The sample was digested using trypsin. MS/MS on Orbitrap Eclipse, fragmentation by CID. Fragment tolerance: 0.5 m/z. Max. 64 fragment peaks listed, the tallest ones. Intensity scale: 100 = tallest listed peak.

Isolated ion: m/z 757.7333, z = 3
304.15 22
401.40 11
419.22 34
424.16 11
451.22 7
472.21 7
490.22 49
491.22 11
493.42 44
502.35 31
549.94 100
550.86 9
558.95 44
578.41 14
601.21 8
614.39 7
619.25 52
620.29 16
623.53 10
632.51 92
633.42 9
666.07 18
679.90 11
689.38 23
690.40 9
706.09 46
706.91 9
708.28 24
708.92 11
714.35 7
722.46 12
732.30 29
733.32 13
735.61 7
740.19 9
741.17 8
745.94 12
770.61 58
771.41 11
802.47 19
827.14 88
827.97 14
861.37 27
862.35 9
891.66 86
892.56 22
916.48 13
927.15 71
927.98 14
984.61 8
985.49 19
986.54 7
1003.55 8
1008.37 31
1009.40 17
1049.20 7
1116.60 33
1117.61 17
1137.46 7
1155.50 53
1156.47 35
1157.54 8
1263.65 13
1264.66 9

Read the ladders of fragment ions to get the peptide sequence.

The precursor appears at m/z 757.7333 with charge 3+; its neutral mass is 2270.178 Da.

Beginning at water plus a proton (19.018), read the y ions from the C-terminus:
y2 304.15: +285.13 = a gap consistent with E + R, or V + W
y3 419.22: +115.07 = D
y4 490.22: +71.00 = A
y5 619.25: +129.03 = E
y6 732.30: +113.05 = L/I
y7 861.37: +129.07 = E
y8 1008.37: +147.00 = F
y9 1155.50: +147.13 = F
Intact peptide (MH+) less the final y ion: 1115.69 = a gap of unknown composition

b-ion series, N-terminus onward, starting at 1.007 (a proton):
b 689.38: +688.37 = a gap of unknown composition
b 802.47: +113.09 = L/I
b 916.48: +114.01 = N
b 1003.55: +87.07 = S
b 1116.60: +113.05 = L/I
b 1263.65: +147.05 = F

Result: (688.37 Da)LNSLFFELEAD(285.13 Da), incomplete where a mass is shown. Any L could be I.

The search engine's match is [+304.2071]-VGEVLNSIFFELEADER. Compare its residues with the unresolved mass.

[+304.2071]-VGEV weighs 688.408, for the gap of 688.37.
ER weighs 285.144, for the gap of 285.13.
Whole peptide: calculated 2270.176 Da, measured 2270.178.

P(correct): 0.99
Fragment assignments: b8-H2O(2+) (549.94), b9(2+) (632.51), b12(2+) (827.14), b13(2+) (891.66), b14(2+) (927.15), b11(2+) (770.61), y9 (1155.50), y5 (619.25), y4 (490.22), b10(2+) (706.09), b8(2+) (558.95), y9 13C (1156.47), y3 (419.22), b8 (1116.60), y8 (1008.37), y6 (732.30), y7 (861.37), b4 (689.38), y2 (304.15), b5 (802.47), b7-H2O (985.49), b8 13C (1117.61), y8 13C (1009.40), y5 13C (620.29), y9(2+) (578.41), y6 13C (733.32), b9 (1263.65), b6 (916.48), y4 13C (491.22), b9-H2O(2+) (623.53), y7 13C (862.35), b9 13C (1264.66), b4 13C (690.40), b7 (1003.55), y5-H2O (601.21), b15(2+) (984.61), y4-H2O (472.21), y6-H2O (714.35), y9-H2O (1137.46), b16(2+) (1049.20), y12(2+) (735.61)